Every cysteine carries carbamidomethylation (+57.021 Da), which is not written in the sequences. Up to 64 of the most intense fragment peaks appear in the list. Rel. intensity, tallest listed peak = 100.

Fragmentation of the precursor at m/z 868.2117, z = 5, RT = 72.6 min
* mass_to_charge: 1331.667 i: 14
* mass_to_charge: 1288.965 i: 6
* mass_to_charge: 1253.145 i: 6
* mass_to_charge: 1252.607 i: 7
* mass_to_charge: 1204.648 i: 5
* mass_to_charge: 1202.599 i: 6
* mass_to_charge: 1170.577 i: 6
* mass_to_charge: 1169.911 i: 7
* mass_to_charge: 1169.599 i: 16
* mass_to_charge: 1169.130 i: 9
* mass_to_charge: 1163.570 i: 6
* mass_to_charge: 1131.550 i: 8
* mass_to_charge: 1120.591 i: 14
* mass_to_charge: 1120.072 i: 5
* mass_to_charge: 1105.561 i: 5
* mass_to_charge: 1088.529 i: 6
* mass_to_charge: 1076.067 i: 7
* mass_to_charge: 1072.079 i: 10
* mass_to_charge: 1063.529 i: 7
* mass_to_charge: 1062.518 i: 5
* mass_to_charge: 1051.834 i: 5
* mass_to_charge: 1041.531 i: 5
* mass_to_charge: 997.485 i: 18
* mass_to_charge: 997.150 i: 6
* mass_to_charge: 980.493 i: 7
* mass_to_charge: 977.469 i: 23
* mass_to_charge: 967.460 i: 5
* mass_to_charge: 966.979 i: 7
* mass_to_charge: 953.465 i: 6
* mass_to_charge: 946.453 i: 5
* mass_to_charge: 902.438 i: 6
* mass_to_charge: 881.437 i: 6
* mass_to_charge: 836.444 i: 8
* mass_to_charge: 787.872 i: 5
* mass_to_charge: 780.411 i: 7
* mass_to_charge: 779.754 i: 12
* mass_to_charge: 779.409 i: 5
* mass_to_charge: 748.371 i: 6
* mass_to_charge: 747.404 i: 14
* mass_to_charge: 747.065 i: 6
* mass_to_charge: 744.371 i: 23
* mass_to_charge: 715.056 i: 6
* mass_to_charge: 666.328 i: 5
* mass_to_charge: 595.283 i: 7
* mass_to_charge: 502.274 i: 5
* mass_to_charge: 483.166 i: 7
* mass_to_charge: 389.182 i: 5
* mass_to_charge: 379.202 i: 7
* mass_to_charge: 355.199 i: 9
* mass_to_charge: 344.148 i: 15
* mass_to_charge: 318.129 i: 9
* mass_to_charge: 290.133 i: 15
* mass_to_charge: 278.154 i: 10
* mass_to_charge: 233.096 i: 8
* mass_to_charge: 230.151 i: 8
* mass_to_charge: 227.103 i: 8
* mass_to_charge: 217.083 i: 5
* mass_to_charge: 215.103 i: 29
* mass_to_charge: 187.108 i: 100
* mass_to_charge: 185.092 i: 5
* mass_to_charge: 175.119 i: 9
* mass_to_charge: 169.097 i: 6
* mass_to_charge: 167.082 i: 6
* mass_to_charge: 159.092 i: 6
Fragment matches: 187.11 (a2), 215.10 (b2), 977.47 (y9), 344.15 (b3), 1331.67 (y12), 278.15 (y2), 355.20 (int PEK), 318.13 (int SET), 1131.55 (y29+++), 1252.61 (y22++), 595.28 (y5), 379.20 (y3), 1088.53 (y28+++), 1105.56 (y10), 389.18 (int PYQ), 502.27 (int PYQL), 666.33 (y12++)
Shortlist: {"DVEMGNSVIEENEMKKPYQLIAQDN(+0.98)EPEKPVADSETKM": "25%", "DVEMGNSVIEENEMKKPYQLIAQDNEPEKPVADSETKM selected as M+1": "15%", "DVEMGN(+0.98)SVIEENEMKKPYQLIAQDNEPEKPVADSETKM": "10%", "DVEMGNSVIEENEMKKPYQLIAQ(+0.98)DNEPEKPVADSETKM": "10%"}
Observed mass: 4336.022 Da

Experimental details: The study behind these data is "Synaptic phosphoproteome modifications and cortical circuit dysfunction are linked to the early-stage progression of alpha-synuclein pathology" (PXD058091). In terms of species, the sample is from Mus musculus. Conditions of this sample: strain: C57; material: sensorimotor cortex homogenate; treatment: alpha-synuclein preformed fibrils; time: 3 months post-injection; extract: phosphopeptide enrichment (PolyMAC). Enzyme used for proteolysis: trypsin. Instrument and fragmentation method: Orbitrap Fusion Lumos, HCD.